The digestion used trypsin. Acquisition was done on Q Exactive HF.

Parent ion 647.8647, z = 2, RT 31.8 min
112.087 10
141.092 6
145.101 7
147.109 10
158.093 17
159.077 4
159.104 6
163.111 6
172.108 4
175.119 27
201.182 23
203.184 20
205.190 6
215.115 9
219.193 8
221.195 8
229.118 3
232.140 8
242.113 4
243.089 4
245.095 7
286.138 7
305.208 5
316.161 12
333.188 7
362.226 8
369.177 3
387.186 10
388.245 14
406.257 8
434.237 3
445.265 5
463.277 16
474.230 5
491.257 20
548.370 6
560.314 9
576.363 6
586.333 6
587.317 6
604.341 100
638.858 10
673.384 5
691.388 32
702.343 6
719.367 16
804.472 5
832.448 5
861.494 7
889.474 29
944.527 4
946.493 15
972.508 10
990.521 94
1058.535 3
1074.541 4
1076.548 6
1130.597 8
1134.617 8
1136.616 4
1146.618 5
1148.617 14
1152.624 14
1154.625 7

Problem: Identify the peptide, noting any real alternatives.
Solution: (itraq8)-TGIDLGTTGR
Estimated confidence: 99%

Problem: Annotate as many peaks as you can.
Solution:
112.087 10 imm(R-NH3)
141.092 6 unknown
145.101 7 unknown
147.109 10 unknown
158.093 17 y1-NH3
159.077 4 internal GT
159.104 6 unknown
163.111 6 unknown
172.108 4 unknown
175.119 27 y1
201.182 23 unknown
203.184 20 unknown
205.190 6 unknown
215.115 9 y2-NH3
219.193 8 unknown
221.195 8 unknown
229.118 3 internal ID
232.140 8 y2
242.113 4 unknown
243.089 4 unknown
245.095 7 unknown
286.138 7 internal GID
305.208 5 unknown
316.161 12 y3-NH3
333.188 7 y3
362.226 8 unknown
369.177 3 unknown
387.186 10 internal DLGT
388.245 14 unknown
406.257 8 b1
434.237 3 y4
445.265 5 b2-H2O
463.277 16 b2
474.230 5 y5-NH3
491.257 20 y5
548.370 6 a3
560.314 9 unknown
576.363 6 b3
586.333 6 y6-H2O
587.317 6 y6-NH3
604.341 100 y6
638.858 10 precursor-H2O(2+)
673.384 5 b4-H2O
691.388 32 b4
702.343 6 y7-NH3
719.367 16 y7
804.472 5 b5
832.448 5 y8
861.494 7 b6
889.474 29 y9
944.527 4 b7-H2O
946.493 15 unknown
972.508 10 unknown
990.521 94 unknown
1058.535 3 unknown
1074.541 4 unknown
1076.548 6 unknown
1130.597 8 unknown
1134.617 8 unknown
1136.616 4 unknown
1146.618 5 unknown
1148.617 14 unknown
1152.624 14 unknown
1154.625 7 unknown

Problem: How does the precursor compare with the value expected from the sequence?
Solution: From the calculated m/z, 647.8670, an error of -3.6 ppm follows.

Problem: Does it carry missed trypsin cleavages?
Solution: Zero missed sites.